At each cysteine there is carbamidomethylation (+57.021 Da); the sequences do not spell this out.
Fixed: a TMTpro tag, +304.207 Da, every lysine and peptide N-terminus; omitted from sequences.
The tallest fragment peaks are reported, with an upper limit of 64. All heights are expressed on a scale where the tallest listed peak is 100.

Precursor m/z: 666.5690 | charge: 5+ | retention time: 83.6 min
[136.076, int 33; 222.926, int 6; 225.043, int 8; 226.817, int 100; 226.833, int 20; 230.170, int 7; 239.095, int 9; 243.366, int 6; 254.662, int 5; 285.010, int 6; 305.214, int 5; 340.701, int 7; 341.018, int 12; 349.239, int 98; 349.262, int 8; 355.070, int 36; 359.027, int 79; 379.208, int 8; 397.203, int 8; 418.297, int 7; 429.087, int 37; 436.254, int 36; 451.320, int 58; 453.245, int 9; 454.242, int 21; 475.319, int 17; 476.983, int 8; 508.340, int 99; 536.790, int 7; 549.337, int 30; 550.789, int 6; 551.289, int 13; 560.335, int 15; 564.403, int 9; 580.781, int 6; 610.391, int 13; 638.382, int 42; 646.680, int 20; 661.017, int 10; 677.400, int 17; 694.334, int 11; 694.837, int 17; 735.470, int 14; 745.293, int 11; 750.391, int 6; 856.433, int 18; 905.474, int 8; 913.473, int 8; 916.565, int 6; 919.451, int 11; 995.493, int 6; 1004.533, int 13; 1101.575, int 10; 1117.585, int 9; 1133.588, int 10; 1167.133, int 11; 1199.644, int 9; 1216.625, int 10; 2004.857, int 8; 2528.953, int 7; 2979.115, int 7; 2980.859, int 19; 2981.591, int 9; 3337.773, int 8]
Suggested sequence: MIQNNLDPVIAEHPENLVVYGGIGK
Estimated probability: 0.90
Modifications: only the fixed ones; Mass error: -1.8 ppm; Explained intensity: 26%; Cleavages seen: 8 of 24; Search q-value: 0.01; Taxon: Bdellovibrio bacteriovorus; Neutral mass: 3327.809 Da; Order not fixed by the main ion series: L6-D7, P8-Y20, G21-I23
Labelled peaks:
[136.076, int 33 imm Y; 222.926, int 6 ?; 225.043, int 8 ?; 226.817, int 100 ?; 226.833, int 20 ?; 230.170, int 7 ?; 239.095, int 9 ?; 243.366, int 6 ?; 254.662, int 5 ?; 285.010, int 6 ?; 305.214, int 5 whole tag; 340.701, int 7 ?; 341.018, int 12 ?; 349.239, int 98 ?; 349.262, int 8 ?; 355.070, int 36 ?; 359.027, int 79 ?; 379.208, int 8 ?; 397.203, int 8 ?; 418.297, int 7 ?; 429.087, int 37 ?; 436.254, int 36 b(1); 451.320, int 58 y(1); 453.245, int 9 ?; 454.242, int 21 ?; 475.319, int 17 ?; 476.983, int 8 ?; 508.340, int 99 y(2); 536.790, int 7 ?; 549.337, int 30 b(2); 550.789, int 6 ?; 551.289, int 13 ?; 560.335, int 15 ?; 564.403, int 9 ?; 580.781, int 6 ?; 610.391, int 13 ?; 638.382, int 42 ?; 646.680, int 20 ?; 661.017, int 10 ?; 677.400, int 17 b(3); 694.334, int 11 ?; 694.837, int 17 ?; 735.470, int 14 y(5); 745.293, int 11 ?; 750.391, int 6 ?; 856.433, int 18 ?; 905.474, int 8 b(5); 913.473, int 8 ?; 916.565, int 6 ?; 919.451, int 11 ?; 995.493, int 6 ?; 1004.533, int 13 ?; 1101.575, int 10 ?; 1117.585, int 9 ?; 1133.588, int 10 b(7); 1167.133, int 11 ?; 1199.644, int 9 ?; 1216.625, int 10 ?; 2004.857, int 8 ?; 2528.953, int 7 ?; 2979.115, int 7 ?; 2980.859, int 19 ?; 2981.591, int 9 ?; 3337.773, int 8 ?]

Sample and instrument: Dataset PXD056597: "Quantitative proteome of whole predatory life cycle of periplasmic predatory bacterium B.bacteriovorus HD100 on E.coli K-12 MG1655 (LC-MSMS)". Origin (species): Bdellovibrio bacteriovorus HD100. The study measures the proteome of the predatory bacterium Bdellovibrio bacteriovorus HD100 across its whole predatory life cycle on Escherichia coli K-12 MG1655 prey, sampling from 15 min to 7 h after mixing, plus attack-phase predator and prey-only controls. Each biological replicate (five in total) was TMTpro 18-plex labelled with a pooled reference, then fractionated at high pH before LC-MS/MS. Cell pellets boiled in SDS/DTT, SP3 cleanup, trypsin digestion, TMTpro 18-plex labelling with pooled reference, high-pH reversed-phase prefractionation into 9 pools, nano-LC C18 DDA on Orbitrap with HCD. Conditions of this sample: strain: HD100 and K-12 MG1655; material: cell pellet; genotype: wild type; medium: Ca/HEPES buffer. Protease for the digest: trypsin. Acquisition instrument: Orbitrap Fusion Lumos.